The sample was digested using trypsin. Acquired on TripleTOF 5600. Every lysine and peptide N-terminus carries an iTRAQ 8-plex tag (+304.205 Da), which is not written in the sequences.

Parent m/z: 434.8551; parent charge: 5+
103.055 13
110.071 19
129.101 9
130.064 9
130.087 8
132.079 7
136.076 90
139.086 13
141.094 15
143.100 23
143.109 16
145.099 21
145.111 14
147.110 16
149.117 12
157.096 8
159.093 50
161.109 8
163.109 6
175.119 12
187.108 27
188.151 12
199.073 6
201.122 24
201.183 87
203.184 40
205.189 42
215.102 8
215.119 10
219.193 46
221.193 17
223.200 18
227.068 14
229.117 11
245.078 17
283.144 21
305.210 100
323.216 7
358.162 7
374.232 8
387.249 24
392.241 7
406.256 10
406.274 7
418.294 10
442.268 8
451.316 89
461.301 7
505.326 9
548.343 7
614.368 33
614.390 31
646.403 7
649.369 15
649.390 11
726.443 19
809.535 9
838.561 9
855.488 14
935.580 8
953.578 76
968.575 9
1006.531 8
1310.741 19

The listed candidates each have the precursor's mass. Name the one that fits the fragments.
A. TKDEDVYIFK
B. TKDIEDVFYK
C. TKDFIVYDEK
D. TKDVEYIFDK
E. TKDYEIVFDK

Choice B (TKDIEDVFYK).

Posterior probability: 99%
Peak annotations: 305.210 is cleaved tag, 136.076 is imm Y, 451.316 is y1, 953.578 is b3, 614.390 is y2, 1310.741 is b6, 406.256 is b1, 838.561 is b2, 935.580 is b3-18, 358.162 is internal DIE